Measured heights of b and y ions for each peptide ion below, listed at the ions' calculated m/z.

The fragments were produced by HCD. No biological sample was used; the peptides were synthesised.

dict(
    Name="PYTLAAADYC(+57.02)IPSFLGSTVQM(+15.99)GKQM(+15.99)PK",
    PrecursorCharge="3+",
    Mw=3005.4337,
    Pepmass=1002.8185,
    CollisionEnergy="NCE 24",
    peak_mz=[244.166, 261.123, 362.171, 391.201, 475.255, 546.292, 617.329, 688.366, 803.393, 884.442, 940.984, 966.457, 979.470, 1078.538, 1102.531, 1160.045, 1195.563, 1231.082, 1239.571, 1266.600, 1266.618, 1323.640],
    y=[19, 70, 100, 18, 44, 72, 83, 33, 53, 78, 14, 42, 29, 18, 30, 59, 48, 44, 30, 38, 38, 48],
    label=["y2", "b2", "b3", "y3", "b4", "b5", "b6", "b7", "b8", "y16 2+", "y17 2+", "b9", "y8", "y9", "y19 2+", "y20 2+", "y21 2+", "y22 2+", "b11", "y23 2+", "y11", "y12"]
)

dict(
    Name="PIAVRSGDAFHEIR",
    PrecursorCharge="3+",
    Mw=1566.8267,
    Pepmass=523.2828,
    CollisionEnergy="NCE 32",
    peak_mz=[175.119, 211.144, 277.656, 282.181, 288.203, 351.190, 386.709, 398.719, 417.246, 434.238, 507.772, 516.249, 554.305, 576.301, 594.299, 640.823, 643.834, 679.352, 701.373, 735.894, 772.410, 796.431, 867.468, 944.458, 1014.537, 1031.490, 1286.660],
    y=[7, 7, 10, 1, 14, 2, 3, 3, 8, 2, 1, 1, 10, 3, 2, 3, 6, 100, 3, 58, 8, 7, 5, 1, 6, 2, 1],
    label=["y1", "b2", "y4 2+", "b3", "y2", "y5 2+", "y6 2+", "b8 2+", "y3", "b9 2+", "b10 2+", "y9 2+", "y4", "b11 2+", "y10 2+", "b12 2+", "y11 2+", "y12 2+", "y5", "y13 2+", "y6", "b8", "b9", "y8", "b10", "y9", "y11"]
)

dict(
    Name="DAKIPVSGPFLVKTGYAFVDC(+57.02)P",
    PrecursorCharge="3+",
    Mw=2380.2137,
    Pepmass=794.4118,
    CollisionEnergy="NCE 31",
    peak_mz=[116.071, 276.101, 315.166, 391.128, 428.250, 624.372, 711.404, 768.425, 872.985, 946.519, 1012.546, 1053.567, 1125.630, 1224.699],
    y=[100, 47, 42, 9, 94, 20, 11, 22, 26, 26, 14, 25, 9, 20],
    label=["y1", "y2", "b3", "y3", "b4", "b6", "b7", "b8", "b17 2+", "b18 2+", "b10", "b20 2+", "b11", "b12"]
)

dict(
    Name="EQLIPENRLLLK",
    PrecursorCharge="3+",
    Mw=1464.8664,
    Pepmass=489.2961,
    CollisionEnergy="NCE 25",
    peak_mz=[147.113, 258.108, 260.197, 371.193, 373.281, 378.758, 443.279, 491.806, 547.304, 548.348, 604.890, 668.919, 756.509, 885.552, 982.604],
    y=[2, 2, 1, 1, 1, 2, 1, 100, 1, 15, 16, 1, 1, 1, 2],
    label=["y1", "b2", "y2", "b3", "y3", "y6 2+", "y7 2+", "y8 2+", "b9 2+", "y9 2+", "y10 2+", "y11 2+", "y6", "y7", "y8"]
)

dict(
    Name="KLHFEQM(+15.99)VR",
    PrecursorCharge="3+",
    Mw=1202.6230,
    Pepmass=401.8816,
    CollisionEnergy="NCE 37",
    peak_mz=[175.119, 190.126, 242.186, 263.660, 274.187, 328.182, 379.245, 413.200, 421.223, 481.729, 526.314, 549.281, 655.356, 678.324, 783.415, 825.392],
    y=[100, 3, 8, 1, 57, 8, 34, 1, 22, 7, 4, 18, 4, 11, 1, 10],
    label=["y1", "b3 2+", "b2", "b4 2+", "y2", "b5 2+", "b3", "y6 2+", "y3", "y7 2+", "b4", "y4", "b5", "y5", "b6", "y6"]
)

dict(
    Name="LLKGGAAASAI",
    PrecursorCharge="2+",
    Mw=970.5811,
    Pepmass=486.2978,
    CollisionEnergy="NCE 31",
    peak_mz=[132.102, 203.139, 227.175, 290.171, 306.197, 341.716, 355.270, 361.208, 420.751, 469.313, 540.350, 611.388, 682.425, 745.420, 769.457, 840.494, 858.504],
    y=[100, 82, 15, 13, 7, 7, 3, 2, 2, 2, 15, 35, 45, 30, 42, 26, 8],
    label=["y1", "y2", "b2", "y3", "b7 2+", "b8 2+", "b3", "y4", "b10 2+", "b5", "b6", "b7", "b8", "y9", "b9", "b10", "y10"]
)

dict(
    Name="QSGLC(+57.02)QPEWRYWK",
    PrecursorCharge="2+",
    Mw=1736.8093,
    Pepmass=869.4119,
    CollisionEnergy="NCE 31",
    peak_mz=[147.113, 216.098, 273.119, 333.192, 386.203, 496.255, 532.769, 546.234, 652.357, 674.293, 676.814, 733.356, 761.867, 796.359, 805.383, 838.436, 967.478, 1064.531, 1086.467, 1192.590, 1242.568, 1352.620, 1405.632, 1465.704, 1522.726, 1591.711, 1609.758],
    y=[9, 11, 15, 11, 17, 8, 3, 7, 13, 4, 8, 4, 10, 10, 11, 28, 8, 100, 2, 21, 3, 25, 3, 3, 8, 3, 3],
    label=["y1", "b2", "b3", "y2", "b4", "y3", "y7 2+", "b5", "y4", "b6", "y9 2+", "y10 2+", "y11 2+", "b12 2+", "y12 2+", "y5", "y6", "y7", "b9", "y8", "b10", "y9", "b11", "y10", "y11", "b12", "y12"]
)

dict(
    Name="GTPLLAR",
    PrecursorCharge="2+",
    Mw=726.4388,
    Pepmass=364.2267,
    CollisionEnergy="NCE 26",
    peak_mz=[159.076, 175.119, 236.666, 246.156, 285.192, 335.716, 359.240, 369.213, 472.324, 569.377],
    y=[11, 5, 1, 6, 100, 1, 48, 1, 39, 65],
    label=["b2", "y1", "y4 2+", "y2", "y5 2+", "y6 2+", "y3", "b4", "y4", "y5"]
)

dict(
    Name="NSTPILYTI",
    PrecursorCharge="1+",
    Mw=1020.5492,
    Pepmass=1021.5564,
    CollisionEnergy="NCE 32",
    peak_mz=[202.082, 233.150, 303.130, 396.213, 400.183, 509.297, 513.267, 626.351, 719.434, 789.414],
    y=[100, 78, 62, 15, 31, 10, 59, 30, 77, 15],
    label=["b2", "y2", "b3", "y3", "b4", "y4", "b5", "b6", "y6", "b7"]
)